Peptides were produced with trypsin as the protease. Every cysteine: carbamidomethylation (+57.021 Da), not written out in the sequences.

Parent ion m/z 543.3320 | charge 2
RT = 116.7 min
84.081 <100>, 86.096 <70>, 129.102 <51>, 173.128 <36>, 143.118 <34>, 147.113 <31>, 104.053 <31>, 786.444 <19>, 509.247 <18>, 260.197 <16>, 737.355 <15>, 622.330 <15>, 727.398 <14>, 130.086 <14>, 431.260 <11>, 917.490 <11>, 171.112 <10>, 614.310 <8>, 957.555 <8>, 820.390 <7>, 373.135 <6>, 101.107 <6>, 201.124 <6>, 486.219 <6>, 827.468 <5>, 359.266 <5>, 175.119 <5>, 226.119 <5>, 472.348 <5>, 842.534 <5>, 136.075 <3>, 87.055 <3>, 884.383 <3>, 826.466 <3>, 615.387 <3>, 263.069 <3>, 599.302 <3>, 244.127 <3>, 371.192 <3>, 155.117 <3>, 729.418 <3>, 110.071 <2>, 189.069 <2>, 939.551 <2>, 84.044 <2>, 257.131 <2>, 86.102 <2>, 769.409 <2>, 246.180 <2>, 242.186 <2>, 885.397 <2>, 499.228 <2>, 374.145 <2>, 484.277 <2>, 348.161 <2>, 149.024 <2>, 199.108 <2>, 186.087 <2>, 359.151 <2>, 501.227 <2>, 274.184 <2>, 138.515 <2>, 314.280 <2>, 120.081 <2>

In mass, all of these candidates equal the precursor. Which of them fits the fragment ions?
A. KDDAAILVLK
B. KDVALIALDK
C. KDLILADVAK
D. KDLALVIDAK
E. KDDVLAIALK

KDDAAILVLK, listed as A.

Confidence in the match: 99%
Explained peaks: 84.081 [immonium K-NH3] | 86.096 [immonium L/I] | 101.107 [a1] | 129.102 [y1-H2O] | 130.086 [y1-NH3] | 147.113 [y1] | 226.119 [b2-H2O] | 242.186 [y2-H2O] | 244.127 [b2] | 260.197 [y2] | 359.151 [b3] | 359.266 [y3] | 371.192 [internal DAAI] | 373.135 [internal DDAA] | 472.348 [y4] | 501.227 [b5] | 614.310 [b6] | 727.398 [b7] | 826.466 [b8] | 842.534 [y8] | 939.551 [b9] | 957.555 [y9]